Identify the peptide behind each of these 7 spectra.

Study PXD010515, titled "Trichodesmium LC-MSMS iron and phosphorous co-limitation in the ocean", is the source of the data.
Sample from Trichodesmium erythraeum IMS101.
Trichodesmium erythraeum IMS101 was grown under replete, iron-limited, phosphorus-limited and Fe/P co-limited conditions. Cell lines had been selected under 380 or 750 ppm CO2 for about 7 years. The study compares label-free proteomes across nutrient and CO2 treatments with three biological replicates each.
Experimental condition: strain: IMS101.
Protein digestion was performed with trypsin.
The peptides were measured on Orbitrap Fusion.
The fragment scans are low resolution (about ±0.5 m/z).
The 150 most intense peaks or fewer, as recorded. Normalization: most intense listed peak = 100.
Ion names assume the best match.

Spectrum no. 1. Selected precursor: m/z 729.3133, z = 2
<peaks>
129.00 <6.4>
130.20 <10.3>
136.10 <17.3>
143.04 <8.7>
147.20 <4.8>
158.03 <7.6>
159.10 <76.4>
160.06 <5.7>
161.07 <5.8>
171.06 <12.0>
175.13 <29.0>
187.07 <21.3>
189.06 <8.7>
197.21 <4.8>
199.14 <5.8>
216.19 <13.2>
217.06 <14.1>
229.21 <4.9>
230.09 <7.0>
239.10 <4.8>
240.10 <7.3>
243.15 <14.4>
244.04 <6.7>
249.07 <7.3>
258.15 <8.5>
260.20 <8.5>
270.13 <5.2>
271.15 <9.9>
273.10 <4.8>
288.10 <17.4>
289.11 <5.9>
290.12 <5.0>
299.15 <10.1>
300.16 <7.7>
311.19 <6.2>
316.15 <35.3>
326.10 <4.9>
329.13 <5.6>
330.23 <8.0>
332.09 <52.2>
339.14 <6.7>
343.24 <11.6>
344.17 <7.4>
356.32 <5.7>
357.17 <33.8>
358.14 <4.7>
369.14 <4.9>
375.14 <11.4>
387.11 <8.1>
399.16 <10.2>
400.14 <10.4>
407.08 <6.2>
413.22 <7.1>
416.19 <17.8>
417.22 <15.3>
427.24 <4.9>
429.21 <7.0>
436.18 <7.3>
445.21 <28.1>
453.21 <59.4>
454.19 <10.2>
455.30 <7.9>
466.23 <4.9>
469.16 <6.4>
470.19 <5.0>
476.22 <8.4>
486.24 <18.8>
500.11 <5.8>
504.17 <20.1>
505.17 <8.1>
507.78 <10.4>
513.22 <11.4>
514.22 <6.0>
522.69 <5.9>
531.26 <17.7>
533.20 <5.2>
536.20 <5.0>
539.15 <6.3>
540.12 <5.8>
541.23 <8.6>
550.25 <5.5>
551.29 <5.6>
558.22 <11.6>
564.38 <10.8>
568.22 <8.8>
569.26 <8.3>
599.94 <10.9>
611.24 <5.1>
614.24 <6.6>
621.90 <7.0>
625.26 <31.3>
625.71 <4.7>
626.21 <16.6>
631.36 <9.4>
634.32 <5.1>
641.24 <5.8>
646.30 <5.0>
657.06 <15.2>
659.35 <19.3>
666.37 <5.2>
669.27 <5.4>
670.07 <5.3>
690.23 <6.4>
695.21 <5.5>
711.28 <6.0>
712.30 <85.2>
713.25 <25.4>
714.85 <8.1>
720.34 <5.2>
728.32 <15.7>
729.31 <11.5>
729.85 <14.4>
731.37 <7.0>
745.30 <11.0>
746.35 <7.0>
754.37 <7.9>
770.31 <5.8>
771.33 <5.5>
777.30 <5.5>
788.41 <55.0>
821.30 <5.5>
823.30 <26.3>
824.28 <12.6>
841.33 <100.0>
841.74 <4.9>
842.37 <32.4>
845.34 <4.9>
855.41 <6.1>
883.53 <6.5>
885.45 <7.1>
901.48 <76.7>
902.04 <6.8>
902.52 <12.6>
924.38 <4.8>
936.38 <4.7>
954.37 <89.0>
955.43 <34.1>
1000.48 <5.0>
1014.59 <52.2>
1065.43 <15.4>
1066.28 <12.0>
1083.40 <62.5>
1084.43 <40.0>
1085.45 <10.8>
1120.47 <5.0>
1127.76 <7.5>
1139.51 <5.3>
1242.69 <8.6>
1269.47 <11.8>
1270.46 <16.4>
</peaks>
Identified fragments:
y1+ +R 175.13
y2+ +D 290.12
y3+ +Y 453.21
y4+ +D 568.22
y5+ +G 625.26
y6+ +S 712.30
y7+ +E 841.33
y8+ +I 954.37
y9+ +E 1083.40
y10+ +W 1269.47
b2+ +ST 189.06
b3+ +W 375.14
b4+ +E 504.17
b6+ +IE 746.35
y2-NH3+ 273.10
y3-NH3+ 436.18
y4-H2O+ 550.25
y4-NH3+ 551.29
y7-H2O+ 823.30
y8-H2O+ 936.38
y9-H2O+ 1065.43
b2-H2O+ 171.06
b4-H2O+ 486.24
a2+ 161.07
a4+ 476.22
imm(Y) 136.10
imm(W) 159.10
y3+ isotope 454.19
b4+ isotope 505.17
y6+ isotope 713.25
y8+ isotope 955.43
y9-H2O+ isotope 1066.28
y9+ isotope 1084.43
Best hit: STWEIESGDYDR
Conf.: very strong, 99%
Formula: C62H88N16O25
Calculated mass: 1456.6107 Da
Observed mass: 1456.612 Da

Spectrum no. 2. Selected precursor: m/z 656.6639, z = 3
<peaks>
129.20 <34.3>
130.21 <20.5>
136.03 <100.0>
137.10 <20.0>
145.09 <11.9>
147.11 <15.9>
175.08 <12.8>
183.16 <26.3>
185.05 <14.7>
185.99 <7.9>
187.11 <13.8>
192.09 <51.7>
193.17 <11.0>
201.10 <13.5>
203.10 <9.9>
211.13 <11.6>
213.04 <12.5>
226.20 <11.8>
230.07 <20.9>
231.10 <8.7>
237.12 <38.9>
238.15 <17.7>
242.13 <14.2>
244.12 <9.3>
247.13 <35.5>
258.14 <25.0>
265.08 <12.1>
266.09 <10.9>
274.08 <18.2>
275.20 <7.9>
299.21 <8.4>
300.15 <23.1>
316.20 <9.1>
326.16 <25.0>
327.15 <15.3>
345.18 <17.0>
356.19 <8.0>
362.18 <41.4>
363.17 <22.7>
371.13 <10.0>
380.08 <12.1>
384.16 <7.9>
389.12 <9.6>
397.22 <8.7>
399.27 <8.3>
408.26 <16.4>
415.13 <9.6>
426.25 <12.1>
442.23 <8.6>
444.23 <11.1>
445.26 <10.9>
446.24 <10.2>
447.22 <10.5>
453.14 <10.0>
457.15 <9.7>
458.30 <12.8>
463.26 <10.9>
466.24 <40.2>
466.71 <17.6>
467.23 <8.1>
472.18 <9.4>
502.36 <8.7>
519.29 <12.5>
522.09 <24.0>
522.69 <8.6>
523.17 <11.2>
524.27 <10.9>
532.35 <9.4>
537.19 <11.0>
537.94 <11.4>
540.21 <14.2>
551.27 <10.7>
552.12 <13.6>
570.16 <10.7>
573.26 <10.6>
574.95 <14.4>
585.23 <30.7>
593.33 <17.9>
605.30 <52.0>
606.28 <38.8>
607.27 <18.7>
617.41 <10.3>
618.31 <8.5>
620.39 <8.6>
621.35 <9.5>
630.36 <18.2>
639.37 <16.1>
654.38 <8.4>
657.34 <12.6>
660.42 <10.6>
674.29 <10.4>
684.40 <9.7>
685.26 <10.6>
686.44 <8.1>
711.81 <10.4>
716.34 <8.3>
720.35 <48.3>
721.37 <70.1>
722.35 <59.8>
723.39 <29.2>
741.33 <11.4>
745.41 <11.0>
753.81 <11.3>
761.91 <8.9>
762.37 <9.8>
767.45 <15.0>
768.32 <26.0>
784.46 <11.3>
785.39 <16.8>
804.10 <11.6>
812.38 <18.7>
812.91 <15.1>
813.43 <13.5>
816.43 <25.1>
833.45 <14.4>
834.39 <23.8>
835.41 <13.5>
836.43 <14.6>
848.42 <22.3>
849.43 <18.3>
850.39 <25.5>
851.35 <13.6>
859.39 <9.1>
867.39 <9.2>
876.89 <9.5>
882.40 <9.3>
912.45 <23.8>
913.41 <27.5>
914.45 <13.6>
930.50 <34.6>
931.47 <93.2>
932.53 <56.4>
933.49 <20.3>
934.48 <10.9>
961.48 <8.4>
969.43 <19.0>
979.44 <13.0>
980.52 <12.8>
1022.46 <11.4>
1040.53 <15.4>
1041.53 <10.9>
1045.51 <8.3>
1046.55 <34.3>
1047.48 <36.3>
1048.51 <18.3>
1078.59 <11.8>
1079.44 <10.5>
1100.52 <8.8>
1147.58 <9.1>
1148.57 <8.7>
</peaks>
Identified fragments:
y1+ +K 147.11
y4+ +SSS 408.26
y6+ +AN 593.33
y8+ +KE 850.39
y9+ +E 979.44
y10+ +V 1078.59
y14++ 761.91
y15++ +T 812.38
b3+ +TDK 345.18
b6+ +TTL 660.42
y1-H2O+ 129.20
y8+ isotope 851.35
Best hit: TDKTTLTEVEKEANSSSK
Conf.: strong, 90%
Formula: C80H138N22O35
Calculated mass: 1966.9695 Da
Observed mass: 1966.970 Da

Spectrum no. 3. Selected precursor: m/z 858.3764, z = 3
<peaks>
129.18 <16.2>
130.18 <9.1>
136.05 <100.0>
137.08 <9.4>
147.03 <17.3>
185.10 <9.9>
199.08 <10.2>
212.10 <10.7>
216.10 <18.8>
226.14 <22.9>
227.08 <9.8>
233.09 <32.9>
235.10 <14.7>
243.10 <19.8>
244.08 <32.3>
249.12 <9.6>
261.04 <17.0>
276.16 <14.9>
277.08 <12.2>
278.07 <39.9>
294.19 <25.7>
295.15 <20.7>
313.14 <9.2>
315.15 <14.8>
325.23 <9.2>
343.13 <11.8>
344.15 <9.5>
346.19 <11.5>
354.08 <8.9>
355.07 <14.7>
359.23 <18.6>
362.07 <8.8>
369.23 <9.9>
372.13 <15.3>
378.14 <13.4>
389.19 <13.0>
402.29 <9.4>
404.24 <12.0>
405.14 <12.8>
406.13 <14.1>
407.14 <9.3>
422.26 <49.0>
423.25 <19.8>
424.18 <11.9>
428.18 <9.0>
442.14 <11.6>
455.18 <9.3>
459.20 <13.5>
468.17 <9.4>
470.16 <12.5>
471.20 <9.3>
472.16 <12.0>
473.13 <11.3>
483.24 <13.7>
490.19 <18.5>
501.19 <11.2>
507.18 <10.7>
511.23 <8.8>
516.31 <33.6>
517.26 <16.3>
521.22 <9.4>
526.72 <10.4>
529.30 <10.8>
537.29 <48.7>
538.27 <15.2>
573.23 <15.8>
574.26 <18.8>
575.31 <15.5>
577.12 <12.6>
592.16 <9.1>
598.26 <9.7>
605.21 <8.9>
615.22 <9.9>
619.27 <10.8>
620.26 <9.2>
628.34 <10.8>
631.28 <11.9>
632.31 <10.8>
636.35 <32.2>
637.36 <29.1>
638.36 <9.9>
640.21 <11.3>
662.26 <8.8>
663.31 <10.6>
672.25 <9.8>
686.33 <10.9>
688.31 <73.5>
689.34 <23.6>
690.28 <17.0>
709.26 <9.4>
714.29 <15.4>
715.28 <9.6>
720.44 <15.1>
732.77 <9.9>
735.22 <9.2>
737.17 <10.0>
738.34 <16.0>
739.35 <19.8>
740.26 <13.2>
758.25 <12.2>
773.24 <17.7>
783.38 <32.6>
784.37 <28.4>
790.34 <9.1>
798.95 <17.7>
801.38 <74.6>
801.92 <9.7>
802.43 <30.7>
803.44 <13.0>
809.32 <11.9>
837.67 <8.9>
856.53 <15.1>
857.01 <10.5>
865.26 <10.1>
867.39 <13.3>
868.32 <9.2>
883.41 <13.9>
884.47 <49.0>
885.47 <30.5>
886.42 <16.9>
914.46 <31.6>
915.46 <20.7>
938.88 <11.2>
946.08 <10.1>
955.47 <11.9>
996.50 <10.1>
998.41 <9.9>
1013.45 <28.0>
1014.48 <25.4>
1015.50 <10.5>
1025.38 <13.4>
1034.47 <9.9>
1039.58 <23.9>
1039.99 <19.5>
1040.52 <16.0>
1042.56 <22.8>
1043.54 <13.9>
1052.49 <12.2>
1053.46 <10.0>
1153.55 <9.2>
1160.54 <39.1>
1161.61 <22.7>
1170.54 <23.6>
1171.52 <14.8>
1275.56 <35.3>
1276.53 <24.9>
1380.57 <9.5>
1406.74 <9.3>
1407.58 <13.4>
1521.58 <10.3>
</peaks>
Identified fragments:
y1+ +K 147.03
y2+ +F 294.19
y3+ +K 422.26
y4+ +D 537.29
y5+ +V 636.35
y6+ +F 783.38
y7+ +T 884.47
y8+ +E 1013.45
y9+ +F 1160.54
y10+ +D 1275.56
y12+ +DM 1521.58
b2+ +YN 278.07
b3+ +Q 406.13
b4+ +T 507.18
b7+ +SSQ 809.32
b9+ +NE 1052.49
y2-H2O+ 276.16
y3-H2O+ 404.24
y5-NH3+ 619.27
y7-NH3+ 867.39
y8-NH3+ 996.50
b2-NH3+ 261.04
b4-NH3+ 490.19
a3+ 378.14
imm(Y) 136.05
y4+ isotope 538.27
y7-NH3+ isotope 868.32
y7+ isotope 885.47
b9+ isotope 1053.46
y9+ isotope 1161.61
y10+ isotope 1276.53
Best hit: YNQTSSQNEDMDFETFVDKFK
Conf.: very strong, 99%
Formula: C112H161N27O41S
Calculated mass: 2572.1064 Da
Observed mass: 2572.107 Da

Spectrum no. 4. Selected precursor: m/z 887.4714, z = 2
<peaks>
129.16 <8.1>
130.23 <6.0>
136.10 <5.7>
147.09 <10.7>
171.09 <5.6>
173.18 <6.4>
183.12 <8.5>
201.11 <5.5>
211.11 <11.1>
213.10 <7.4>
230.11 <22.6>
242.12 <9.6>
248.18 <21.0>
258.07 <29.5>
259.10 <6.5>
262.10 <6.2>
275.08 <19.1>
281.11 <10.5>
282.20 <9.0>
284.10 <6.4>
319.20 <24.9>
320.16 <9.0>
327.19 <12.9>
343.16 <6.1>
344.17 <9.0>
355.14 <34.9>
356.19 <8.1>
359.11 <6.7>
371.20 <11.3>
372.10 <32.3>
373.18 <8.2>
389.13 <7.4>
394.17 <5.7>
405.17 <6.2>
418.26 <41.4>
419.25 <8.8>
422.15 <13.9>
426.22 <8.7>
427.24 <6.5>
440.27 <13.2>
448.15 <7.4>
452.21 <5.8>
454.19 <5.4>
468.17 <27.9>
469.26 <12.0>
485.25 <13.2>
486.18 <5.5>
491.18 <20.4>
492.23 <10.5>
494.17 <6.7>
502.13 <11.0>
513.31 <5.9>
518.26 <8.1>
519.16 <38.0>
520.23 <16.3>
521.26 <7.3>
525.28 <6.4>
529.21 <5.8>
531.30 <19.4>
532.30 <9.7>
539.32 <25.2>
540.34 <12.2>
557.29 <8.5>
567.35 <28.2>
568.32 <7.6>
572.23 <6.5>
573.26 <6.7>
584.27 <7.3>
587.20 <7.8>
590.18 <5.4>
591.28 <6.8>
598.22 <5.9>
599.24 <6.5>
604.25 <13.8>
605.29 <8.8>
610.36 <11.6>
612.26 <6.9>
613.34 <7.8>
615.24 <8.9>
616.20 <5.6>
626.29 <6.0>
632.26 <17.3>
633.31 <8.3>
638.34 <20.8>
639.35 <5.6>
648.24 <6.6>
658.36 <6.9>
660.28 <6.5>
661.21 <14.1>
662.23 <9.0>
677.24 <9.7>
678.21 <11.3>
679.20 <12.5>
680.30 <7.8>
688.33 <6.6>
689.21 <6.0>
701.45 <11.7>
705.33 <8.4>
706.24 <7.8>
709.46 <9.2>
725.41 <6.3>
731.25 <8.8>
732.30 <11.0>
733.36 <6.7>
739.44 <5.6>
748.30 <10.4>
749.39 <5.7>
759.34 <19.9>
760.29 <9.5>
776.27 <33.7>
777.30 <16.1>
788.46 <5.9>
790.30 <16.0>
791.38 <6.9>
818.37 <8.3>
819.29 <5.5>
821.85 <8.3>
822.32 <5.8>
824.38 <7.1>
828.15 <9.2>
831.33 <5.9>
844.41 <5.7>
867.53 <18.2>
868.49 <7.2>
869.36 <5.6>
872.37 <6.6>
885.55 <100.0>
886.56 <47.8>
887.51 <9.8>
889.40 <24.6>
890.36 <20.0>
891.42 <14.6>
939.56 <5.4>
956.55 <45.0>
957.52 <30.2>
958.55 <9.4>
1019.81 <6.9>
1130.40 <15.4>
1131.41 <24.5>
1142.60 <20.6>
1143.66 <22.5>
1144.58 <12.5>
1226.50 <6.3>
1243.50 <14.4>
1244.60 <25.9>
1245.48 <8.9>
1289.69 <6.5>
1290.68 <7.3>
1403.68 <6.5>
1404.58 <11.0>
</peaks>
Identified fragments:
y1+ +K 147.09
y2+ +T 248.18
y3+ +A 319.20
y4+ +V 418.26
y5+ +I 531.30
y7+ +GI 701.45
y8+ +S 788.46
y10+ +AP 956.55
y11+ +W 1142.60
y12+ +F 1289.69
y13+ +N 1403.68
b2+ +IP 211.11
b3+ +C(cam) 371.20
b4+ +N 485.25
b5+ +F 632.26
b6+ +W 818.37
b10+ 1130.40
b11+ +I 1243.50
y5-H2O+ 513.31
y10-NH3+ 939.56
b4-NH3+ 468.17
b5-NH3+ 615.24
b7-NH3+ 872.37
a2+ 183.12
a3+ 343.16
a5+ 604.25
y4+ isotope 419.25
b4-NH3+ isotope 469.26
b4+ isotope 486.18
b5+ isotope 633.31
b6+ isotope 819.29
y10+ isotope 957.52
Best hit: IPC(cam)NFWAPSGIIVATK
Conf.: very strong, 99%
Formula: C83H128N20O21S
Calculated mass: 1772.9284 Da
Observed mass: 1772.928 Da

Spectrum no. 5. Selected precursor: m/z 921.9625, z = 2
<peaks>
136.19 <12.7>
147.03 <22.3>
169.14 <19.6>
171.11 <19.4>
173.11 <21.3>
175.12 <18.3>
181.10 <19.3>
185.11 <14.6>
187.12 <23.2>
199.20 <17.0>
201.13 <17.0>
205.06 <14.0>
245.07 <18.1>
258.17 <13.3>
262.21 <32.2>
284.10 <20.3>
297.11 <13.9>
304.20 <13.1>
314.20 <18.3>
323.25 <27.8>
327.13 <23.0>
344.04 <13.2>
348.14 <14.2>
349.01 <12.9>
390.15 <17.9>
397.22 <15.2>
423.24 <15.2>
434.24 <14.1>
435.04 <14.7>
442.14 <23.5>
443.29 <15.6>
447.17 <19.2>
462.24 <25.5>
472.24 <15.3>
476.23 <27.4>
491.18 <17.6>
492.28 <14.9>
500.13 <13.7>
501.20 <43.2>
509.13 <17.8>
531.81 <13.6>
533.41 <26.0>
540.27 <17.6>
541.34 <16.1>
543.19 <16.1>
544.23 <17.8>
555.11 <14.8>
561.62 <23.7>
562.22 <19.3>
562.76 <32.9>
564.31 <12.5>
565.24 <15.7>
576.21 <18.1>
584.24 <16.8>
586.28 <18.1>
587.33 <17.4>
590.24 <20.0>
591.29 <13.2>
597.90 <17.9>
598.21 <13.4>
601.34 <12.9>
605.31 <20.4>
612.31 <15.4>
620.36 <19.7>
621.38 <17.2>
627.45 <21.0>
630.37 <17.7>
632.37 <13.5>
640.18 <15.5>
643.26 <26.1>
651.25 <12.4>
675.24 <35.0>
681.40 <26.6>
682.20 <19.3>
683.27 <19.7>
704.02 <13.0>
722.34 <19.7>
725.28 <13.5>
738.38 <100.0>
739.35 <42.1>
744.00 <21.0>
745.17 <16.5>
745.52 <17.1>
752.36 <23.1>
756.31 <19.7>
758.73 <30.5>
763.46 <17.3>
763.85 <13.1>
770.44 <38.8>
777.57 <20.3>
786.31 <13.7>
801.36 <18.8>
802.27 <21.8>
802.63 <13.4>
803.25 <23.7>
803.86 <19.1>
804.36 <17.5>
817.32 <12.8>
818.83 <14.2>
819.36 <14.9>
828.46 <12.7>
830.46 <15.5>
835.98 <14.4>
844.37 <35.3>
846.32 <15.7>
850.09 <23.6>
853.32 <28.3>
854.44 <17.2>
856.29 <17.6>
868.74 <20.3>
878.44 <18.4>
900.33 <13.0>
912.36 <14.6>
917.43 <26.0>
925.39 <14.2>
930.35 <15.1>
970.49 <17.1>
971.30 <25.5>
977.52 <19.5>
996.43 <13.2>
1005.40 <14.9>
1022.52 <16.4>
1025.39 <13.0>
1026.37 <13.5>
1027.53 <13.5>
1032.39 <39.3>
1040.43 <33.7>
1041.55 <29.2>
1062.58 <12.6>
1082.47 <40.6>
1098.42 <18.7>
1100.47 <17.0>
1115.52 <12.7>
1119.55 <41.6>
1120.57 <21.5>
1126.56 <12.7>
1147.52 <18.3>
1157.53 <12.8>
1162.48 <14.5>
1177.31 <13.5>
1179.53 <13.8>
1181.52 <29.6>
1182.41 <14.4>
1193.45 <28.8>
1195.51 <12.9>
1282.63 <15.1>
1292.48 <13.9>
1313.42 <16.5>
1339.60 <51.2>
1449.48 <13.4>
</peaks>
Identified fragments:
y1+ +K 147.03
y9+ 1005.40
y10+ +G 1062.58
y11+ +G 1119.55
y12+ +Y 1282.63
y13+ +G 1339.60
y15++ +SL 770.44
b2+ +FG 205.06
b3+ +V 304.20
b2-H2O+ 187.12
b6-H2O+ 543.19
b8-H2O+ 763.46
b10-H2O+ 917.43
a5+ 476.23
a6+ 533.41
imm(Y) 136.19
y11+ isotope 1120.57
Best hit: FGVSLGYGGPHAAYFATK
Conf.: strong, 90%
Formula: C88H123N21O23
Calculated mass: 1841.9101 Da
Observed mass: 1841.910 Da

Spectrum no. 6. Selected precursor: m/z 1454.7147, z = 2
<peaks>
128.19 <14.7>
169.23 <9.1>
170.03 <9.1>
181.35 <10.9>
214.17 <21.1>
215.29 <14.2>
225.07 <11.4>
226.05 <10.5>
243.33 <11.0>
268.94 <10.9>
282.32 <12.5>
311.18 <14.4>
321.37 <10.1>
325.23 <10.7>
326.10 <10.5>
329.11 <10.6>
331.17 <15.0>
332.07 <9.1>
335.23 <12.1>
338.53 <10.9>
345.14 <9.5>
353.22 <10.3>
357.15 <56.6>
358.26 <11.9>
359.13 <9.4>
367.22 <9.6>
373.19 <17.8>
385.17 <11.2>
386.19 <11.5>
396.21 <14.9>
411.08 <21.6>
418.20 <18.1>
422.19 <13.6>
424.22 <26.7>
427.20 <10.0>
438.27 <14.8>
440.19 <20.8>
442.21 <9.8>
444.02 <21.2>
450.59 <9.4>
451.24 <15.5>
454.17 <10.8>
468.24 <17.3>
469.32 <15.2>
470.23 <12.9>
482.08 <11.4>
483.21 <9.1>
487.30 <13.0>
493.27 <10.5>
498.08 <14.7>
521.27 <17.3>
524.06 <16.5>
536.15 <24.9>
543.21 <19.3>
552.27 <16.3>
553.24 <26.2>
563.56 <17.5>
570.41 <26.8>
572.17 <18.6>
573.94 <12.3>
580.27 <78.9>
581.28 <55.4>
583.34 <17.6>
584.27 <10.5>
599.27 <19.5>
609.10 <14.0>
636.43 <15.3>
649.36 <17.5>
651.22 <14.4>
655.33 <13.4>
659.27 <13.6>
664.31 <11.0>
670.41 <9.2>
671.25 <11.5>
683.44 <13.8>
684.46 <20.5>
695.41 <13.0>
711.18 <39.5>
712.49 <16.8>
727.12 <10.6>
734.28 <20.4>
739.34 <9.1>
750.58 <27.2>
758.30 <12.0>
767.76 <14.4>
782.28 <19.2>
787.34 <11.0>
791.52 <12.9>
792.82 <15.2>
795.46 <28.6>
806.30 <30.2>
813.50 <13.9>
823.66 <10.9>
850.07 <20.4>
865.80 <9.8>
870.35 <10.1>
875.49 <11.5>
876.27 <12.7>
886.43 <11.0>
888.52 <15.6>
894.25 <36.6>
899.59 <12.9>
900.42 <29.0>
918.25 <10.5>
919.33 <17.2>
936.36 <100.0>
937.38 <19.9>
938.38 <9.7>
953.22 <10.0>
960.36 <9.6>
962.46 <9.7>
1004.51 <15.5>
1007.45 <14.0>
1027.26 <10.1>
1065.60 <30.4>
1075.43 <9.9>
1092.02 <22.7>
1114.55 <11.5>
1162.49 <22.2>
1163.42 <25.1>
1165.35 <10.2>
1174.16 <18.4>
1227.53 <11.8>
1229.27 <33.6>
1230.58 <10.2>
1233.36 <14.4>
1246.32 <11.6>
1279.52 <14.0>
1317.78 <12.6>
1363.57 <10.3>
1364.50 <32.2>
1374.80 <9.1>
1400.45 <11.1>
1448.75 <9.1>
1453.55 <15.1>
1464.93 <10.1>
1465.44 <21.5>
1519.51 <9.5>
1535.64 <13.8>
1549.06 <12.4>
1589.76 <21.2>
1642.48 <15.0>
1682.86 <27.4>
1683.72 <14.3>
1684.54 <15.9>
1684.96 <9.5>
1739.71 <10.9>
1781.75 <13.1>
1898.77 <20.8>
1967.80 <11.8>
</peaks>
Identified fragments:
y3+ +LYR 451.24
y4+ +E 580.27
y5+ +D 695.41
y6+ +S 782.28
y8+ +PG 936.36
y9+ +E 1065.60
y10+ +P 1162.49
y12+ +NS 1363.57
y14+ +AT 1535.64
y15+ +F 1682.86
y16++ +D 899.59
y18+ +AV 1967.80
b6+ 711.18
y8-NH3+ 919.33
b2-NH3+ 225.07
b3-H2O+ 353.22
b4-NH3+ 468.24
b7-NH3+ 795.46
a2+ 214.17
a5+ 570.41
a6+ 683.44
y8+ isotope 937.38
y15+ isotope 1683.72
Best hit: KIENLITEAVDFATNSPEPGSDELYR
Conf.: strong, 90%
Formula: C127H198N32O46
Calculated mass: 2907.4138 Da
Observed mass: 2907.415 Da

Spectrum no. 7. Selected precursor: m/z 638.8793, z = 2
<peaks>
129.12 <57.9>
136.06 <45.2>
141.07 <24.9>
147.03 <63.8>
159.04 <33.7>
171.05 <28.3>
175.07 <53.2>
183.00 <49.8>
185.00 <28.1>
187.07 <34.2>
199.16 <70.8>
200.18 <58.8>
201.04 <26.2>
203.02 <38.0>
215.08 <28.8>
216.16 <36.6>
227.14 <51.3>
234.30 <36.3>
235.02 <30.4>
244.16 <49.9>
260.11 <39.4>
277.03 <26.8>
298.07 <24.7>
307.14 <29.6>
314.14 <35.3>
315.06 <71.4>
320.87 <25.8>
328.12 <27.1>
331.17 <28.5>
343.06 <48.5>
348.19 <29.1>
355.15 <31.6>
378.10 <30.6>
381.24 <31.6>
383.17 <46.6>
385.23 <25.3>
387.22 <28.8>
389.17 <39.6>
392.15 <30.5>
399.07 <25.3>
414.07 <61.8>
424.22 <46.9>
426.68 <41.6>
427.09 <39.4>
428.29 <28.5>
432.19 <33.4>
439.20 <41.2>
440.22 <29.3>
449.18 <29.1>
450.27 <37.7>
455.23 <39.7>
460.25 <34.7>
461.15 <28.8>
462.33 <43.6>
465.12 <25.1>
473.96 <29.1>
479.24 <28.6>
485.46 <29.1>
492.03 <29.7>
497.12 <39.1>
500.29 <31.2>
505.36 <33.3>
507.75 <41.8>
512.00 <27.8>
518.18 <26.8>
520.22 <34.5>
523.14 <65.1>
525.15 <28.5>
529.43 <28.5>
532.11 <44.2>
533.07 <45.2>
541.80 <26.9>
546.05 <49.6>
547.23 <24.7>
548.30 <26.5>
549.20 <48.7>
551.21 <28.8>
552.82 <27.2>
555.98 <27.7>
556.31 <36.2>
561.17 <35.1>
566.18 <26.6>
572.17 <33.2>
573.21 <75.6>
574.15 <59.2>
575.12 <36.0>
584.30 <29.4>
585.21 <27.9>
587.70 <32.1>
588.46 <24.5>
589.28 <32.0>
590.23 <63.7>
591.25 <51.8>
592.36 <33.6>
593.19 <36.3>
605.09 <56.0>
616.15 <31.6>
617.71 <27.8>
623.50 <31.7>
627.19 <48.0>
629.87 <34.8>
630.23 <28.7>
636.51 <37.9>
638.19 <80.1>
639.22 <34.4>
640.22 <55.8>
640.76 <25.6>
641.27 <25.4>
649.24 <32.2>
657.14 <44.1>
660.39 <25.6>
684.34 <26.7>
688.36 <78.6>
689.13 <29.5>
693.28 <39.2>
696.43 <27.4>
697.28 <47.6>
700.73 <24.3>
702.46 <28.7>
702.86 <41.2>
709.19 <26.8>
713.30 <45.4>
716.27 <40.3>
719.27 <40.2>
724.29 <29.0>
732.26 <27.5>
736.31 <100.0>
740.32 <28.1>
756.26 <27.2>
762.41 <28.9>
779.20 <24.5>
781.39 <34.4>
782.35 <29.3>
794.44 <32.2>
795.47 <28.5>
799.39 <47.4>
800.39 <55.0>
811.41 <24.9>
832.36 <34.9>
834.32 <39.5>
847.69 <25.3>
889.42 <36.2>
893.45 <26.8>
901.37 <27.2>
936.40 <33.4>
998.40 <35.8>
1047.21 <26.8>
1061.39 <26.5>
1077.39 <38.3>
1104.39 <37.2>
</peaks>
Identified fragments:
y1+ +K 147.03
y4+ +IIS 460.25
y5+ +Y 623.50
y6+ +L 736.31
y8+ +EA 936.40
b2+ +LI 227.14
a2+ 199.16
p-H2O++ 629.87
imm(Y) 136.06
Best hit: LINEALYIISK
Conf.: very strong, 99%
Formula: C60H101N13O17
Calculated mass: 1275.7438 Da
Observed mass: 1275.744 Da